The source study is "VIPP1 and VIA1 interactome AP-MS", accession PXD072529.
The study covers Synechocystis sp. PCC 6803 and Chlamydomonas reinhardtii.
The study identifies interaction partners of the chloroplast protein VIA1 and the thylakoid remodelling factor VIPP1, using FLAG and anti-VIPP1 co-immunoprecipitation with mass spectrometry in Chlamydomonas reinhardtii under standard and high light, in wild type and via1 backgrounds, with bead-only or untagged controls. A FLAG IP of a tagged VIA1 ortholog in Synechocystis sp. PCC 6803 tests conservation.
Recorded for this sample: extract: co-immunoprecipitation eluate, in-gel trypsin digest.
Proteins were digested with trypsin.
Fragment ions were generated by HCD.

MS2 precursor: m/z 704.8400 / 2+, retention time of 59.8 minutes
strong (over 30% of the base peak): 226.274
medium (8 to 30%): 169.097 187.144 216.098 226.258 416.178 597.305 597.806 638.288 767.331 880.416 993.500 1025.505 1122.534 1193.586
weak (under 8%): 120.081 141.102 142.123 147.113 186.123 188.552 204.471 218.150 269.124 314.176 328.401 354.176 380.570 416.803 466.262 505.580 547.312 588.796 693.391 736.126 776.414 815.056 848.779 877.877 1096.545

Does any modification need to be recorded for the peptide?
No.

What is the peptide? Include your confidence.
{"NTAELIEYNEGR": 0.99}

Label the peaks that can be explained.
[(638.29, "y5+"), (767.33, "y6+"), (880.42, "y7+"), (993.50, "y8+"), (1122.53, "y9+"), (1193.59, "y10+"), (216.10, "b2+"), (416.18, "b4+"), (269.12, "b3-H2O+")]

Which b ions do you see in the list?
b2 and b4.

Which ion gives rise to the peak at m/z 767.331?
m/z 767.331: y6+, the last 6 residues (EYNEGR), charge 1+.